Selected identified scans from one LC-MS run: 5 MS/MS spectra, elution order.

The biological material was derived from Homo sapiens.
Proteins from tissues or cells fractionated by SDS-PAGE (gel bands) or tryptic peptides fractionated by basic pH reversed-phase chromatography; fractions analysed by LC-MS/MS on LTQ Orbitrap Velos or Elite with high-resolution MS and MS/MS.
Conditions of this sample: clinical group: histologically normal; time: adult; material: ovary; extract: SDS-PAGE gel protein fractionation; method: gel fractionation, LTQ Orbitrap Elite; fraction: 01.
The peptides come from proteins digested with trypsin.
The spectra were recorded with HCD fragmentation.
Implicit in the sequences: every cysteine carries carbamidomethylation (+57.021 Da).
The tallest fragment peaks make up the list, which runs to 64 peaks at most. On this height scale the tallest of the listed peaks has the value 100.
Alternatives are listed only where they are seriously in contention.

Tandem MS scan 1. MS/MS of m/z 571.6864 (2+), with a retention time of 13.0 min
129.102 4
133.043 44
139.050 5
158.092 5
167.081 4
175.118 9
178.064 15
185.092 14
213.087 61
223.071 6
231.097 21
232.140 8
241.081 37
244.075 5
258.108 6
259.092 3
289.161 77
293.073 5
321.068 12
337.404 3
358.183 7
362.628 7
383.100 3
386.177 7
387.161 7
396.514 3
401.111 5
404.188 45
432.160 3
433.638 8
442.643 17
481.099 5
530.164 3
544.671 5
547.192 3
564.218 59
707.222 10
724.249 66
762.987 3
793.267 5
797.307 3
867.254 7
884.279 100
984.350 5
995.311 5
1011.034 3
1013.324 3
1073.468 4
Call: (+42.01)-SECCCDGGR
Probability correct: 0.99
Modified residues: acetylation on the N-terminus; Elemental formula: C39H63N15O19S3; Theoretical neutral mass: 1141.3587 Da; Residues the ladder does not order: none
What each peak is:
129.102 4 unassigned
133.043 44 immonium C(cam)
139.050 5 unassigned
158.092 5 y1-NH3
167.081 4 unassigned
175.118 9 y1
178.064 15 unassigned
185.092 14 unassigned
213.087 61 unassigned
223.071 6 unassigned
231.097 21 a2
232.140 8 y2
241.081 37 b2-H2O
244.075 5 unassigned
258.108 6 unassigned
259.092 3 b2
289.161 77 y3
293.073 5 internal-CC-CO
321.068 12 internal-CC
337.404 3 unassigned
358.183 7 unassigned
362.628 7 y6++
383.100 3 unassigned
386.177 7 y4-H2O
387.161 7 y4-NH3
396.514 3 unassigned
401.111 5 b3-H2O
404.188 45 y4
432.160 3 unassigned
433.638 8 y7-H2O++
442.643 17 y7++
481.099 5 internal-CCC
530.164 3 unassigned
544.671 5 unassigned
547.192 3 y5-NH3
564.218 59 y5
707.222 10 y6-NH3
724.249 66 y6
762.987 3 unassigned
793.267 5 unassigned
797.307 3 unassigned
867.254 7 y7-NH3
884.279 100 y7
984.350 5 unassigned
995.311 5 y8-H2O
1011.034 3 unassigned
1013.324 3 y8
1073.468 4 unassigned

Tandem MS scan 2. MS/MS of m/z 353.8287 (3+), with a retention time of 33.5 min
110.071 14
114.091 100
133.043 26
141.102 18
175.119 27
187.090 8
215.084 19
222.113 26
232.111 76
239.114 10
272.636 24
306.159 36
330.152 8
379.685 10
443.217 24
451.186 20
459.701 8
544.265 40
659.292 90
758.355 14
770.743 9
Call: (+42.01)-VCVDTHMR
Probability correct: 0.99
Modified residues: acetylation on the N-terminus; Elemental formula: C42H70N14O14S2; Theoretical neutral mass: 1058.4637 Da; Residues the ladder does not order: none
What each peak is:
110.071 14 immonium H
114.091 100 a1
133.043 26 immonium C(cam)
141.102 18 unassigned
175.119 27 y1
187.090 8 unassigned
215.084 19 unassigned
222.113 26 y3++
232.111 76 unassigned
239.114 10 internal-TH
272.636 24 y4++
306.159 36 y2
330.152 8 y5++
379.685 10 y6++
443.217 24 y3
451.186 20 y7-NH3++
459.701 8 y7++
544.265 40 y4
659.292 90 y5
758.355 14 y6
770.743 9 unassigned

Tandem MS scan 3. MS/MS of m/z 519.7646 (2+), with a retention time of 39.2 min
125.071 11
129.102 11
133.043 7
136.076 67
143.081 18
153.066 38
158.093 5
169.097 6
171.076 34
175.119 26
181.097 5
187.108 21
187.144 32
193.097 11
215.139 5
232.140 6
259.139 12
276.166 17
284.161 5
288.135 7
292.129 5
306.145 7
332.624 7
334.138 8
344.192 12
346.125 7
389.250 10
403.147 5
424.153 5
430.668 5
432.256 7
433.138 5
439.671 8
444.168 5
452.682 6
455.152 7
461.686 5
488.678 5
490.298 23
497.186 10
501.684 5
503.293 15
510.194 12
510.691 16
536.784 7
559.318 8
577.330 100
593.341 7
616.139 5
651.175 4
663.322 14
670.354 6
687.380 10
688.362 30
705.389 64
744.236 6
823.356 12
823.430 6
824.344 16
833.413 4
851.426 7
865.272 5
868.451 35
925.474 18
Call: (+42.01)-AGYQSTLTR
Probability correct: 0.99
Modified residues: acetylation on the N-terminus; Elemental formula: C44H71N13O16; Theoretical neutral mass: 1037.5142 Da; Organism: Homo sapiens; Residues the ladder does not order: none
What each peak is:
125.071 11 unassigned
129.102 11 unassigned
133.043 7 unassigned
136.076 67 immonium Y
143.081 18 a2
153.066 38 b2-H2O
158.093 5 y1-NH3
169.097 6 unassigned
171.076 34 b2
175.119 26 y1
181.097 5 unassigned
187.108 21 unassigned
187.144 32 internal-TL-CO
193.097 11 unassigned
215.139 5 internal-TL
232.140 6 unassigned
259.139 12 y2-NH3
276.166 17 y2
284.161 5 unassigned
288.135 7 unassigned
292.129 5 internal-YQ
306.145 7 a3
332.624 7 unassigned
334.138 8 b3
344.192 12 y6-H2O++
346.125 7 unassigned
389.250 10 y3
403.147 5 unassigned
424.153 5 unassigned
430.668 5 unassigned
432.256 7 unassigned
433.138 5 unassigned
439.671 8 unassigned
444.168 5 unassigned
452.682 6 unassigned
455.152 7 unassigned
461.686 5 unassigned
488.678 5 unassigned
490.298 23 y4
497.186 10 unassigned
501.684 5 unassigned
503.293 15 unassigned
510.194 12 unassigned
510.691 16 unassigned
536.784 7 unassigned
559.318 8 y5-H2O
577.330 100 y5
593.341 7 unassigned
616.139 5 unassigned
651.175 4 unassigned
663.322 14 unassigned
670.354 6 unassigned
687.380 10 y6-H2O
688.362 30 y6-NH3
705.389 64 y6
744.236 6 unassigned
823.356 12 unassigned
823.430 6 unassigned
824.344 16 unassigned
833.413 4 unassigned
851.426 7 y7-NH3
865.272 5 unassigned
868.451 35 y7
925.474 18 y8

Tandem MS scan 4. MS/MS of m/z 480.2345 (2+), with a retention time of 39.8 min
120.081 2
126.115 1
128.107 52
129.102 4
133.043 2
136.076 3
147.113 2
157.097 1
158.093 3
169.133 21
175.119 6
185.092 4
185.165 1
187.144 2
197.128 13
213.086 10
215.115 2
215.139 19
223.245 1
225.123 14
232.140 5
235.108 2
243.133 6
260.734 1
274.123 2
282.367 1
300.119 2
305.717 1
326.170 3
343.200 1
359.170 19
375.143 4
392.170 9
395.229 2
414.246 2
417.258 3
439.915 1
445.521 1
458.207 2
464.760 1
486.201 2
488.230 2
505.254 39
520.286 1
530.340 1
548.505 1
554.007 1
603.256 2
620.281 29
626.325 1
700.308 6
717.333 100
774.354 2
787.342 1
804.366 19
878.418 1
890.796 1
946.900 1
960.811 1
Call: (+42.01)-ISPDLCGR
Probability correct: 0.99
Modified residues: acetylation on the N-terminus; Elemental formula: C39H66N12O14S; Theoretical neutral mass: 958.4542 Da; Organism: Homo sapiens; Residues the ladder does not order: none
What each peak is:
120.081 2 unassigned
126.115 1 unassigned
128.107 52 a1
129.102 4 unassigned
133.043 2 immonium C(cam)
136.076 3 unassigned
147.113 2 unassigned
157.097 1 internal-SP-CO
158.093 3 y1-NH3
169.133 21 unassigned
175.119 6 y1
185.092 4 internal-SP
185.165 1 unassigned
187.144 2 unassigned
197.128 13 unassigned
213.086 10 internal-PD
215.115 2 y2-NH3
215.139 19 a2
223.245 1 unassigned
225.123 14 b2-H2O
232.140 5 y2
235.108 2 unassigned
243.133 6 b2
260.734 1 unassigned
274.123 2 internal-LC
282.367 1 unassigned
300.119 2 internal-SPD
305.717 1 unassigned
326.170 3 internal-PDL
343.200 1 unassigned
359.170 19 y6++
375.143 4 y3-NH3
392.170 9 y3
395.229 2 unassigned
414.246 2 unassigned
417.258 3 unassigned
439.915 1 unassigned
445.521 1 unassigned
458.207 2 unassigned
464.760 1 unassigned
486.201 2 internal-PDLC
488.230 2 y4-NH3
505.254 39 y4
520.286 1 unassigned
530.340 1 unassigned
548.505 1 unassigned
554.007 1 unassigned
603.256 2 y5-NH3
620.281 29 y5
626.325 1 unassigned
700.308 6 y6-NH3
717.333 100 y6
774.354 2 unassigned
787.342 1 y7-NH3
804.366 19 y7
878.418 1 unassigned
890.796 1 unassigned
946.900 1 unassigned
960.811 1 unassigned

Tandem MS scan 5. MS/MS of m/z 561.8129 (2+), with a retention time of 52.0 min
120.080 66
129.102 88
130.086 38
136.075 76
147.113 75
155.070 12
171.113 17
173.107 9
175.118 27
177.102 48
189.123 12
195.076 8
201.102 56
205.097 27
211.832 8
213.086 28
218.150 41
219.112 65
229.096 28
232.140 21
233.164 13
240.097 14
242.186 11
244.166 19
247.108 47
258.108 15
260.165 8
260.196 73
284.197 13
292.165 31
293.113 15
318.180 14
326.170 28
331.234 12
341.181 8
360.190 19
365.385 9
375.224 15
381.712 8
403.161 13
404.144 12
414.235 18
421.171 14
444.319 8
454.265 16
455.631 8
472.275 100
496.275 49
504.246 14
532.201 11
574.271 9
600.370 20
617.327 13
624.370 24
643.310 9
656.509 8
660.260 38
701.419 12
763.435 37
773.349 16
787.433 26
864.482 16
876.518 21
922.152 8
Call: (+42.01)-GFIYKPDLK
Probability correct: 0.99
Modified residues: acetylation on the N-terminus; Elemental formula: C55H83N11O14; Theoretical neutral mass: 1121.6121 Da; Organism: Homo sapiens; Residues the ladder does not order: G1-F2
What each peak is:
120.080 66 immonium F
129.102 88 y1-H2O
130.086 38 y1-NH3
136.075 76 immonium Y
147.113 75 y1
155.070 12 unassigned
171.113 17 unassigned
173.107 9 unassigned
175.118 27 unassigned
177.102 48 unassigned
189.123 12 unassigned
195.076 8 unassigned
201.102 56 unassigned
205.097 27 unassigned
211.832 8 unassigned
213.086 28 internal-PD
218.150 41 unassigned
219.112 65 a2
229.096 28 b2-H2O
232.140 21 unassigned
233.164 13 unassigned
240.097 14 unassigned
242.186 11 y2-H2O
244.166 19 unassigned
247.108 47 b2
258.108 15 unassigned
260.165 8 unassigned
260.196 73 y2
284.197 13 unassigned
292.165 31 internal-YK
293.113 15 unassigned
318.180 14 unassigned
326.170 28 internal-PDL
331.234 12 unassigned
341.181 8 internal-KPD
360.190 19 b3
365.385 9 unassigned
375.224 15 y3
381.712 8 unassigned
403.161 13 unassigned
404.144 12 unassigned
414.235 18 unassigned
421.171 14 unassigned
444.319 8 unassigned
454.265 16 y4-H2O
455.631 8 unassigned
472.275 100 y4
496.275 49 unassigned
504.246 14 internal-YKPD
532.201 11 unassigned
574.271 9 unassigned
600.370 20 y5
617.327 13 unassigned
624.370 24 unassigned
643.310 9 unassigned
656.509 8 unassigned
660.260 38 unassigned
701.419 12 unassigned
763.435 37 y6
773.349 16 unassigned
787.433 26 unassigned
864.482 16 unassigned
876.518 21 y7
922.152 8 unassigned